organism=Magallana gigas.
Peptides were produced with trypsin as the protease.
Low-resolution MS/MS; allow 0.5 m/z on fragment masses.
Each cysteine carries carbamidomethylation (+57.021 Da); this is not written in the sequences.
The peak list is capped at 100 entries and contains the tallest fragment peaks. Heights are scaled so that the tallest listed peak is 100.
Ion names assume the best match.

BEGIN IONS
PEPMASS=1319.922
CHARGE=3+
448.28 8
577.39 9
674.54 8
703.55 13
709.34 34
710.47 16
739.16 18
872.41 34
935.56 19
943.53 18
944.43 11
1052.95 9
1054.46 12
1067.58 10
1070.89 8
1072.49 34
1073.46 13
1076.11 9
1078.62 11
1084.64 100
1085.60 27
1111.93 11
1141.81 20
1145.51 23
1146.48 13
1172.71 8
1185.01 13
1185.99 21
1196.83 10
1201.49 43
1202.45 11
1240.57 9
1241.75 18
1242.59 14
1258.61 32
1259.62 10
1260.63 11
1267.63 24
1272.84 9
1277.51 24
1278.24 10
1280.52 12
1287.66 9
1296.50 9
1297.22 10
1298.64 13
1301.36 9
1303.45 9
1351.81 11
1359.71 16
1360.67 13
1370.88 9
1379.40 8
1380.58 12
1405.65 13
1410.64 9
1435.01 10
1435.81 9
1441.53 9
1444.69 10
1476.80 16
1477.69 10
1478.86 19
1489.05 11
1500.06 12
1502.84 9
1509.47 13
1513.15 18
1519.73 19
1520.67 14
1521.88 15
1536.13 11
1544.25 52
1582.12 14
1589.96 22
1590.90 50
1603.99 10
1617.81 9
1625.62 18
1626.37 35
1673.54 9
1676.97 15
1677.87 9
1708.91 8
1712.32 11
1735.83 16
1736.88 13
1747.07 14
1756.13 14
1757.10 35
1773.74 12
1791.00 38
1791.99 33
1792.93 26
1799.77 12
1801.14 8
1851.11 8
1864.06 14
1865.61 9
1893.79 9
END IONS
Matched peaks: y4 at 448.28 | y5-H2O at 577.39 | b12²⁺ at 703.55 | y6 at 709.34 | y6 iso1 at 710.47 | b13²⁺ at 739.16 | y7 at 872.41 | b8 or b17-H2O²⁺ at 935.56 | y8 at 943.53 | y9 at 1072.49 | y9 iso1 at 1073.46 | y19²⁺ at 1084.64 | b20²⁺ at 1111.93 | y20²⁺ or y30³⁺ at 1141.81 | b10 at 1145.51 | b10 iso1 at 1146.48 | y21²⁺ at 1185.01 | y10 at 1201.49 | y10 iso1 at 1202.45 | b11-H2O at 1240.57 | y22²⁺ at 1241.75 | b11 at 1258.61 | b11 iso1 at 1259.62 | y23²⁺ at 1277.51 | y12 at 1359.71 | y12 iso1 at 1360.67 | b25²⁺ at 1379.40 | b12 at 1405.65 | b13 at 1476.80 | b13 iso1 at 1477.69 | y13 at 1519.73 | y13 iso1 at 1520.67 | b14 at 1589.96 | b29²⁺ at 1625.62 | b15 at 1676.97 | b15 iso1 at 1677.87 | y15 at 1735.83 | y15 iso1 at 1736.88 | b31²⁺ at 1756.13 | b16 at 1791.00 | b16 iso1 at 1791.99 | b33²⁺ at 1864.06
Best hit: DMAAFNERPIIFALSNPTSM(+15.99)SECSAEEAYNFSEGR (confidence 0.99)
Theoretical neutral mass: 3956.7292 Da | Explained intensity: 51% | Bonds covered: 17 of 34 | Residues the ladder does not order: D1-I10, P17-M20, S21-E22, S24-A25, N30-F31, S32-E33, G34-R35